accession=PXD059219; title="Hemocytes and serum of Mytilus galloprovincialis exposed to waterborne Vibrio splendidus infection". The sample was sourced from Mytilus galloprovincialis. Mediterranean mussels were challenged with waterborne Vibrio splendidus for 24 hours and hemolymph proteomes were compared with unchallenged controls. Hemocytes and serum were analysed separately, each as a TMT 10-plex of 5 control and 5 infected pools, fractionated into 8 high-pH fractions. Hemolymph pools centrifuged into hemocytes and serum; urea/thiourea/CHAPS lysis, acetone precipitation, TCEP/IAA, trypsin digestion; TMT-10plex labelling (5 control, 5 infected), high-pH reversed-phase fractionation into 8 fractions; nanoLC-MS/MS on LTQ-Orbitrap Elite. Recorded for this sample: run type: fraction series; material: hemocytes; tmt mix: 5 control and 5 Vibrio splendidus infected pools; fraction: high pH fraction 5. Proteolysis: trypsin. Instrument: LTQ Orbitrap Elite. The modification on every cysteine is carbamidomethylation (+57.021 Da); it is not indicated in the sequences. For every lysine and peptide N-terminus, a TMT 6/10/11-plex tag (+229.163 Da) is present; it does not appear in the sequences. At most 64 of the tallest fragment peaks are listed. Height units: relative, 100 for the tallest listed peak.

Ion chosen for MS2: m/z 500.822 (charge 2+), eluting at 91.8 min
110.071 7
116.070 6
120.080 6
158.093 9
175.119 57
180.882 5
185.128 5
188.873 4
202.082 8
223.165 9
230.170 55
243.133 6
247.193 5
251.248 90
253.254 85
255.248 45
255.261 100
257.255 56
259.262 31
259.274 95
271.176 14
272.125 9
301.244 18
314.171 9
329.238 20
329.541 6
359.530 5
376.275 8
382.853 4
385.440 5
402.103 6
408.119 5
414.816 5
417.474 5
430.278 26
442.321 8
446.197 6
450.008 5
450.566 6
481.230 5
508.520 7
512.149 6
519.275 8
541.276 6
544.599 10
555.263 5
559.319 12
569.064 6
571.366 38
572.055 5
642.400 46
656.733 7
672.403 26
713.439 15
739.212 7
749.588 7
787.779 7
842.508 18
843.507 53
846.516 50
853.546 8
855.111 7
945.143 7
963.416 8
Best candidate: VIEAALR [high]
PTMs: only the fixed ones; Elemental formula: C42[13C]4H82N11[15N]O12; Calculated mass: 999.6280 Da; Share of listed intensity explained: 29%; Bond coverage: 6 of 6; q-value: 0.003; Protein's organism: Mytilus galloprovincialis
Peak labels: 158.093 is y1-NH3, 175.119 is y1, 230.170 is whole tag, 271.176 is y2-NH3, 272.125 is int(EAA), 301.244 is a1, 314.171 is int(IEA), 329.238 is b1, 430.278 is y4, 442.321 is b2, 559.319 is y5, 571.366 is b3, 642.400 is b4, 672.403 is y6, 713.439 is b5